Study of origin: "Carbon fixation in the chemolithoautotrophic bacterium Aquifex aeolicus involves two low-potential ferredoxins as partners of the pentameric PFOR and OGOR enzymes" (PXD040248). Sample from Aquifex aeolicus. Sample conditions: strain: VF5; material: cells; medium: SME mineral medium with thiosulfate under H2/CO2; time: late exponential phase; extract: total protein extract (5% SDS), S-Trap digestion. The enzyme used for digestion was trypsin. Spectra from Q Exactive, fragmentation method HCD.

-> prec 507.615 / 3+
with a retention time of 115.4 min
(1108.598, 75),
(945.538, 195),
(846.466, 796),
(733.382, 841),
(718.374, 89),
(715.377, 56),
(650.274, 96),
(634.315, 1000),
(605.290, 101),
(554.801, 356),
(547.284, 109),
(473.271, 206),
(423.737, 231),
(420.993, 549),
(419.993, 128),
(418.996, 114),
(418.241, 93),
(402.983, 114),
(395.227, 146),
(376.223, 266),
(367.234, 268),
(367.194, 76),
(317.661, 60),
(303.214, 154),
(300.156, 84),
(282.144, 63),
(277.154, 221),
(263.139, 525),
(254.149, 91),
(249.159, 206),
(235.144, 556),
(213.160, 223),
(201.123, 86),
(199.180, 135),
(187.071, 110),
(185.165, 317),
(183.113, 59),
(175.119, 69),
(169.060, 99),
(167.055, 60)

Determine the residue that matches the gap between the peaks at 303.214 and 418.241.
A residue mass of 115.027, that of aspartate (D), matches the observed gap of 115.027.

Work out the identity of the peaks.
mz,ion
303.214,y2 +RK
418.241,y3 +D
547.284,y4 +E
634.315,y5 +S
317.661,y5^2+
733.382,y6 +V
367.194,y6^2+
846.466,y7 +I
423.737,y7^2+
945.538,y8 +V
473.271,y8^2+
1108.598,y9 +Y
554.801,y9^2+
187.071,b2 +EG
300.156,b3 +L
715.377,y6-H2O
169.060,b2-H2O
282.144,b3-H2O
395.227,b4-H2O
185.165,VI-CO internal
213.160,VI internal
235.144,YV-CO internal
249.159,IY-CO internal
263.139,YV internal
277.154,IY internal
376.223,IYV internal

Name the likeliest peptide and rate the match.
* EGLIYVIVSEDRK - firm, 99%